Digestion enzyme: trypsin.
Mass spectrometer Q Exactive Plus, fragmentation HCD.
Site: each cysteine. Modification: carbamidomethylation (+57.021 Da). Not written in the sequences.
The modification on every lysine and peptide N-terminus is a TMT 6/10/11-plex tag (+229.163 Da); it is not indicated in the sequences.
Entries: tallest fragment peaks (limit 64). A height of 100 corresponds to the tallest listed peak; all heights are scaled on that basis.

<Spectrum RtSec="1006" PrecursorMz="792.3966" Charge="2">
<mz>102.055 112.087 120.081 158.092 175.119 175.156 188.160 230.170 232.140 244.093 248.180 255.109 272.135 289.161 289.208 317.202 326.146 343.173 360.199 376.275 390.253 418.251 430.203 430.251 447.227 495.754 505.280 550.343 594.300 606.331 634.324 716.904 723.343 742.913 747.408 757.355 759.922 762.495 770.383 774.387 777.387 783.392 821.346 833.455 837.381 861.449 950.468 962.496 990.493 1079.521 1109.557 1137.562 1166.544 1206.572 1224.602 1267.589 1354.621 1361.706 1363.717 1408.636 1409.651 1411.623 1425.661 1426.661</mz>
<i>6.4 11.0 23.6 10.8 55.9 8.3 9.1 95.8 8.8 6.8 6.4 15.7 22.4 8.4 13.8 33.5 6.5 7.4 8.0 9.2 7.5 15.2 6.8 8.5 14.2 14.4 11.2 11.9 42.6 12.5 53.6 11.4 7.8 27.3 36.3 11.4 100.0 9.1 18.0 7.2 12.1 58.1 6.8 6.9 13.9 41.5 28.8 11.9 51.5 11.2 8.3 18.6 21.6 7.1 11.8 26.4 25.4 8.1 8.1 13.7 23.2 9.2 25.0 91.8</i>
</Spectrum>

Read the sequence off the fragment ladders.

The neutral mass is 1582.779 Da for the 2+ precursor at m/z 792.3966.

y series read C-terminus first; origin at water plus a proton (19.018):
y1 175.119: +156.101 = R
y2 289.161: +114.042 = N
y3 360.199: +71.038 = A
y4 447.227: +87.028 = S
y5 594.300: +147.073 = F
y6 723.343: +129.043 = E
y7 837.381: +114.038 = N
y8 950.468: +113.087 = L/I
y10 1166.544: +216.076 = possibly D + T, or E + S (order not shown)
y11 1267.589: +101.045 = T
Taking the last y ion from MH+ leaves 316.20 = S with the terminal +229.16

b series, read from the N-terminus, beginning at a proton (1.007):
b1 317.202: +316.195 = S with the terminal +229.16
b2 418.251: +101.049 = T
b3 505.280: +87.029 = S
b4 634.324: +129.044 = E
b5 747.408: +113.084 = L/I
b6 861.449: +114.041 = N
b7 990.493: +129.044 = E
b8 1137.562: +147.069 = F
b9 1224.602: +87.040 = S
Last b ion to whole peptide (MH+, less water): 341.17 = a gap, left open

The sequence assigned to this spectrum is STSELNEFSANR, and its computed mass is 1582.779 Da. The steps do not tell L from I, so the letters chosen there are not shown by the ladders.

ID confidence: confident, 99%
Peak identities: 175.12 is y1; 289.16 is y2; 360.20 is y3; 447.23 is y4; 594.30 is y5; 723.34 is y6; 837.38 is y7; 950.47 is y8; 1166.54 is y10; 1267.59 is y11; 317.20 is b1; 418.25 is b2; 505.28 is b3; 634.32 is b4; 747.41 is b5; 861.45 is b6; 990.49 is b7; 1137.56 is b8; 1224.60 is b9; 158.09 is y1-NH3; 272.14 is y2-NH3; 343.17 is y3-NH3; 430.20 is y4-NH3; 1206.57 is b9-H2O; 289.21 is a1; 390.25 is a2; 606.33 is a4; 833.46 is a6; 962.50 is a7; 783.39 is parent-H2O²⁺; 244.09 is internal-NE; 102.06 is imm. E; 112.09 is imm. R-NH3; 120.08 is imm. F; 230.17 is tag ion